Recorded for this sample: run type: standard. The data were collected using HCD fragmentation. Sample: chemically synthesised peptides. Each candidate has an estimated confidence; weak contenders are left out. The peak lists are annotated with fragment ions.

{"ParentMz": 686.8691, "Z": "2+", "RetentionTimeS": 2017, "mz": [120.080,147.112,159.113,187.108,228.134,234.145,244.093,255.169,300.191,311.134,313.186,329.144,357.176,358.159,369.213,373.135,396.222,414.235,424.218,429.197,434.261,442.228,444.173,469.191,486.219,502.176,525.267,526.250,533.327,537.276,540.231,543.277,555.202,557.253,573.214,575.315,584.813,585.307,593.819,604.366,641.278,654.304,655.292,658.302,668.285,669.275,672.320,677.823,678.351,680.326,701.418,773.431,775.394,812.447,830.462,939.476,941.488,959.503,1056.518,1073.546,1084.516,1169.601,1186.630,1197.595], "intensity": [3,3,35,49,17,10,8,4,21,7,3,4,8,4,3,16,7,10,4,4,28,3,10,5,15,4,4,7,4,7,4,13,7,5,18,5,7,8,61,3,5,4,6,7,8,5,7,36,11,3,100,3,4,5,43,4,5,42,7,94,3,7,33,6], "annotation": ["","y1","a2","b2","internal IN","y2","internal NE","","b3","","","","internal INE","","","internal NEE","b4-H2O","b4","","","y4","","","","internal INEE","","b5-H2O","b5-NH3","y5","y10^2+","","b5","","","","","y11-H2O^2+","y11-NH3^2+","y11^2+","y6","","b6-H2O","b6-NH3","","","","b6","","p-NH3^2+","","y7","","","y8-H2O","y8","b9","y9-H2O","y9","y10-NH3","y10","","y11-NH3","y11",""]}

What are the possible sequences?
- SVINEEPAVSLSK	very strong

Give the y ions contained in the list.
y1, y2, y4, y5, y6, y7, y8, y9, y10 and y11.

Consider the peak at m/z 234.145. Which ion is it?
Ion y2 is the peak at m/z 234.145: the last 2 residues (SK), charge 1+.

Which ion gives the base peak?
Peak m/z 701.418 -> y7: the last 7 residues (PAVSLSK), charge 1+.